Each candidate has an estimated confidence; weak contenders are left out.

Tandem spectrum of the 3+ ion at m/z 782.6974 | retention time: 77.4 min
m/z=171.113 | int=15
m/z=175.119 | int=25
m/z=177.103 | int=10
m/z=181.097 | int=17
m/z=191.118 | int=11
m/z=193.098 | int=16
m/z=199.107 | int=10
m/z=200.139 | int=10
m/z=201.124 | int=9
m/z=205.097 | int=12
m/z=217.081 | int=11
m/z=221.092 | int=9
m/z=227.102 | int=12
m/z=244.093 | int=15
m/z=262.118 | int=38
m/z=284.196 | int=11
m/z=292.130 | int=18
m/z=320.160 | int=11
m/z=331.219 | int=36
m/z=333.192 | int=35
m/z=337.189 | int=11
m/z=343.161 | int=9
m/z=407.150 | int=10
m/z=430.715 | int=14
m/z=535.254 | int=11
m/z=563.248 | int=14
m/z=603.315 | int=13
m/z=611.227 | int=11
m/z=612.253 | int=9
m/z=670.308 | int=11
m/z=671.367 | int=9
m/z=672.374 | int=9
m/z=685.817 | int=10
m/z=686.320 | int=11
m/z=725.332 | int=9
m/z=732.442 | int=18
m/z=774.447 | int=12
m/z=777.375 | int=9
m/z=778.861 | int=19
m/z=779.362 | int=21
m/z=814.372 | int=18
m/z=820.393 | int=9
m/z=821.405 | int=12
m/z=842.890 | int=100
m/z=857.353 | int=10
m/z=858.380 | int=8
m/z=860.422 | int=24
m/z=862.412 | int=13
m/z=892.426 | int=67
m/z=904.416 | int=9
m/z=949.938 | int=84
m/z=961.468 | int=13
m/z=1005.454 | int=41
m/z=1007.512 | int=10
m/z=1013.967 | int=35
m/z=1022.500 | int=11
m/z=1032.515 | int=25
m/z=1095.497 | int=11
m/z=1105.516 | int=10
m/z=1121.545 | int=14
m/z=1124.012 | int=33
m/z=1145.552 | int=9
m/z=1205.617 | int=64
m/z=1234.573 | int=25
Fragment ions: y1 +R at 175.119, y2 +R at 331.219, y7 at 860.422, y7++ at 430.715, y11++ at 685.817, y12++ +W at 778.861, y13++ +A at 814.372, y14++ +G at 842.890, y15++ +V at 892.426, y16++ +D at 949.938, y17++ +Q at 1013.967, y18++ +Y at 1095.497, y19++ +G at 1124.012, b3 +VGY at 320.160, b5 +QD at 563.248, y17-NH3++ at 1005.454, a5 at 535.254, internal TP-CO at 171.113, internal TP-H2O at 181.097, internal GY-CO at 193.098, internal TP at 199.107, internal GY at 221.092, internal PE at 227.102, internal QD at 244.093, internal YQ at 292.130, internal QDV at 343.161, y11++ iso1 at 686.320, y12++ iso1 at 779.362
Best candidate: VGYQDVGAWTFFDSTPEDRR 0.99
Explained intensity: 58%
Measured neutral mass: 2345.070 Da
Residues whose order the peaks leave open: T10-D13, S14-D18

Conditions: Protease used: trypsin. Acquired on Q Exactive HF-X with HCD.